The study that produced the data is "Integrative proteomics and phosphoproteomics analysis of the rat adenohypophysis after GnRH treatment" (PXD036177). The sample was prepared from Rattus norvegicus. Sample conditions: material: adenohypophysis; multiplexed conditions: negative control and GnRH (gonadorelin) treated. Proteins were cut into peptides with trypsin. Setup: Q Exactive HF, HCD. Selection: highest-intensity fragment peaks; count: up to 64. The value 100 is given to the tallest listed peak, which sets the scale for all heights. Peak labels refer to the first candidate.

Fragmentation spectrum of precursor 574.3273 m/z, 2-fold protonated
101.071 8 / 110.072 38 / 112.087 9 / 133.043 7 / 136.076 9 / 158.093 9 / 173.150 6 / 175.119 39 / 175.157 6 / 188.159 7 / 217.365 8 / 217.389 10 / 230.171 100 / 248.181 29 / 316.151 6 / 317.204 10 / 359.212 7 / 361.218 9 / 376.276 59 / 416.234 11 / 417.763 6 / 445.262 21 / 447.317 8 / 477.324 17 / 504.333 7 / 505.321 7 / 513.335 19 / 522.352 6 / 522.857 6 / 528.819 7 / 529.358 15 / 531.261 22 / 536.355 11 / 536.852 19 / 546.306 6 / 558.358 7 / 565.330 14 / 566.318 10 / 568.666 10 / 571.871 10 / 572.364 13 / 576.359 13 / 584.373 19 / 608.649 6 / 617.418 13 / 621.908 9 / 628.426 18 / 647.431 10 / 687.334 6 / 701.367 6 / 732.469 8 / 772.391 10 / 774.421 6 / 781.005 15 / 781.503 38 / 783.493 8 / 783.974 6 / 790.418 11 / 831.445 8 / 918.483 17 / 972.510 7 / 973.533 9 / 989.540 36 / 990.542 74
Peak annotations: imm. Q at 101.071; imm. R-NH3 at 112.087; imm. C(cam) at 133.043; y_1-NH3 at 158.093; y_1 at 175.119; tag ion at 230.171; b_1 at 317.204; y_7 2+ at 416.234; b_3 at 529.358; p-H2O 2+ at 565.330; b_4 at 628.426; y_7 at 831.445; b_7 at 973.533
Assignment: (+229.16)-SVIVC(+57.02)QGR, 85%; alternatively none of these, 15%
Modifications: a TMT 6/10/11-plex tag on the N-terminus and carbamidomethylation on C5; Monoisotopic mass: 1146.6382 Da; Intensity explained: 26%; Protein match: Zinc finger and BTB domain containing 21 (Zbtb21, A0A8I5ZPL5); Location: 176-183; Neutral mass: 1146.640 Da; Order not fixed by the main ion series: V2-I3, C5-G7